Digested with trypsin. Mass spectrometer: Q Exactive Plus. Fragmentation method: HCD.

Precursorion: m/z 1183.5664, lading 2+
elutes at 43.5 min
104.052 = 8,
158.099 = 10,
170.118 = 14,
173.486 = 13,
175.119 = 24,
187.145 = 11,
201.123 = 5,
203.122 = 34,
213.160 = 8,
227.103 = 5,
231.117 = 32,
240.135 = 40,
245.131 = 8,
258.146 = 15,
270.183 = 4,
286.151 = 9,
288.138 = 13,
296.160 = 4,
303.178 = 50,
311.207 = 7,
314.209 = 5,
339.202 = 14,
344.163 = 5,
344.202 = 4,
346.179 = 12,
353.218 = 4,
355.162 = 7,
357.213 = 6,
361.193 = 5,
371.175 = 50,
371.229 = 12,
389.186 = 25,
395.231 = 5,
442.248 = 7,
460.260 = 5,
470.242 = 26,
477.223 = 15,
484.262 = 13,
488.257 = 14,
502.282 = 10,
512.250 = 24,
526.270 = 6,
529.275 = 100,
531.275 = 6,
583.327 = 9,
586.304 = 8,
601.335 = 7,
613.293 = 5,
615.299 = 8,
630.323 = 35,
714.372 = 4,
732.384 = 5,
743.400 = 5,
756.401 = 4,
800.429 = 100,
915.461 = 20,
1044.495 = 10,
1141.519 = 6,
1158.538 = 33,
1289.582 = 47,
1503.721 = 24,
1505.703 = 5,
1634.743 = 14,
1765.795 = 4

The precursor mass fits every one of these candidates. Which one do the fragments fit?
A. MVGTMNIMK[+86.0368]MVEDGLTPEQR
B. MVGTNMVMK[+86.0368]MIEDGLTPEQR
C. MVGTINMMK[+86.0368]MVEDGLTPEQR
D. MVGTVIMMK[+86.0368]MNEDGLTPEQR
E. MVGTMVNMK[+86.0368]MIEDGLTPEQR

D.

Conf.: 90%
Ion assignments: 104.05: immonium M, 175.12: y1, 201.12: internal TV, 203.12: a2, 213.16: internal VI, 227.10: internal PE, 231.12: b2, 240.14: internal VGT-18, 245.13: internal IM, 258.15: internal VGT, 286.15: y2-17, 288.14: b3, 303.18: y2, 314.21: internal TVI, 344.20: internal VIM, 346.18: internal MK[+86.0368], 355.16: internal PEQ, 357.21: internal VGTV, 361.19: a4, 371.18: b4-18, 371.23: internal GTVI, 389.19: b4, 460.26: a5, 470.24: b5-18, 477.22: internal MMK[+86.0368], 488.26: b5, 512.25: y4-17, 529.28: y4, 583.33: b6-18, 601.34: b6, 613.29: y5-17, 630.32: y5, 714.37: b7-18, 732.38: b7, 743.40: y6, 800.43: y7, 915.46: y8, 1044.50: y9, 1141.52: y10-17, 1158.54: y10, 1289.58: y11, 1503.72: y12, 1634.74: y13, 1765.80: y14